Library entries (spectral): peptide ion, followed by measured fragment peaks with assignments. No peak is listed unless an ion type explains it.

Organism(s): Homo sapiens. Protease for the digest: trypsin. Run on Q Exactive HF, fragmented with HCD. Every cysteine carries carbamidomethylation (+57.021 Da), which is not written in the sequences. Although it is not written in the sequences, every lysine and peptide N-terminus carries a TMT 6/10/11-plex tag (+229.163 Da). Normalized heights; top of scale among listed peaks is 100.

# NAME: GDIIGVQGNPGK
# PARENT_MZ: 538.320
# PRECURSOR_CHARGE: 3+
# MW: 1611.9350
M/Z,I(rel),label
157.097,4,int. GV
172.072,3,int. GN
186.087,5,int. QG
230.170,44,cleaved tag
265.679,22,y3^2
376.276,30,y1
402.219,74,b2
433.297,47,y2
487.308,12,a3
515.303,61,b3
530.350,70,y3
600.392,7,a4
628.387,31,b4
644.393,3,y4
685.408,100,b5
701.414,10,y5
756.482,13,a6
784.477,14,b6
912.536,4,b7
Match confidence: firm, 99%

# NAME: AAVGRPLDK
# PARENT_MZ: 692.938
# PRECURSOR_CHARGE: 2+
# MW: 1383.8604
M/Z,I(rel),label
230.170,100,cleaved tag
273.212,17,a1
301.207,27,b1
344.249,7,a2
372.245,38,b2
376.276,74,y1
471.313,22,b3
491.303,10,y2
505.303,21,b8^2
667.409,20,b5-NH3
701.440,39,y4
992.574,19,b8-NH3
1009.599,72,b8
1084.666,8,y8
Match confidence: firm, 99%

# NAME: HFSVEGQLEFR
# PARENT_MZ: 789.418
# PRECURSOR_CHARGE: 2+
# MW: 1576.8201
M/Z,I(rel),label
110.072,13,H immonium
120.081,13,F immonium
158.092,16,y1-NH3
175.119,26,y1
186.087,9,int. GQ
230.170,100,cleaved tag
243.134,5,int. LE
297.119,6,int. EGQ-H2O
305.161,11,y2-NH3
315.130,6,int. EGQ
322.187,39,y2
339.234,23,a1
367.229,36,b1
415.224,6,b5^2
486.303,6,a2
514.297,14,b2
583.319,6,b3-H2O
601.330,18,b3
672.403,6,a4
700.398,10,b4
749.394,27,y6
829.440,10,b5
878.435,6,y7
886.462,8,b6
1014.521,13,b7
1064.537,18,y9
1211.605,25,y10
Match confidence: firm, 99%

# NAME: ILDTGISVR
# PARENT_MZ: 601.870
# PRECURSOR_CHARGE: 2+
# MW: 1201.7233
M/Z,I(rel),label
158.093,15,y1-NH3
159.113,15,int. SV-CO
175.119,47,y1
187.108,8,int. SV
230.170,100,cleaved tag
257.161,6,y2-NH3
274.187,5,y2
315.259,23,a1
343.253,24,b1
344.193,10,y3-NH3
456.338,10,b2
531.325,5,y5
571.366,35,b3
632.373,73,y6
672.413,9,b4
729.435,44,b5
747.400,8,y7
814.524,7,a6
842.518,9,b6
860.484,15,y8
911.541,9,b7-H2O
929.551,7,b7
Match confidence: firm, 99%